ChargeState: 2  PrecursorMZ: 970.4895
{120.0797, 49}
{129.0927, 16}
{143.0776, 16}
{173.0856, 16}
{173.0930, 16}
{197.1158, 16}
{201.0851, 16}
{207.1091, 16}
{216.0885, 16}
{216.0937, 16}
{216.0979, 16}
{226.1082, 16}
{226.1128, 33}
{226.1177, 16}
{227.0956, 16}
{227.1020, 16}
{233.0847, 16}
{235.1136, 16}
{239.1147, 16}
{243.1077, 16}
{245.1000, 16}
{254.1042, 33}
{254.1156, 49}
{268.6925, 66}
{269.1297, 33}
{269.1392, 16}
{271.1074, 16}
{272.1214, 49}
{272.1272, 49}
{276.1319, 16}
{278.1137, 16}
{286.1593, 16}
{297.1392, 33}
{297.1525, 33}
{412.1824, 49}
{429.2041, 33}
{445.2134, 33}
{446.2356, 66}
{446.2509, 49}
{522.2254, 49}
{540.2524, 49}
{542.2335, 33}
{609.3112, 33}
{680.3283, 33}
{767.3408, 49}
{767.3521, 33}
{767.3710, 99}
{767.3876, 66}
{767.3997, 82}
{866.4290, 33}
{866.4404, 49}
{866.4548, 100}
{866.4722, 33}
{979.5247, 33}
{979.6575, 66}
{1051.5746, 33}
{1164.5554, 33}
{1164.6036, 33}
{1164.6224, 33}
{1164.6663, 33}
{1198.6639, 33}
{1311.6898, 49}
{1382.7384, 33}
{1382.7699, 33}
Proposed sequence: EAAANTAFNAIVSAYNANK, 0.99
Mods: none
Theoretical neutral mass: 1938.9436 Da
Error: +10.8 ppm
Matched intensity: 28%
Backbone bonds with an ion: 10 of 18
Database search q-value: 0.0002
Source protein: Flagellar associated protein (CHLRE_02g081050v5, A0A2K3E0J7)
Location: 218-236
Protein's organism: Chlamydomonas reinhardtii
Peak annotations: 446.2356 = y4, 609.3112 = y5, 680.3283 = y6, 767.3710 = y7, 866.4404 = y8, 979.5247 = y9, 1164.6036 = y11, 1311.6898 = y12, 201.0851 = b2, 272.1214 = b3, 429.2041 = y4-NH3, 254.1156 = b3-H2O, 173.0930 = a2, 120.0797 = F immonium

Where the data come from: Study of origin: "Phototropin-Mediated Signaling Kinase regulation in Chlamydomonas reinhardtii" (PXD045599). Sample origin: Chlamydomonas reinhardtii. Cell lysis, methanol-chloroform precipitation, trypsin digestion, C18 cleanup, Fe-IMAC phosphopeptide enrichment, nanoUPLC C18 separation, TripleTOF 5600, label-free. Digestion protease: trypsin. Spectra were acquired on TripleTOF 5600.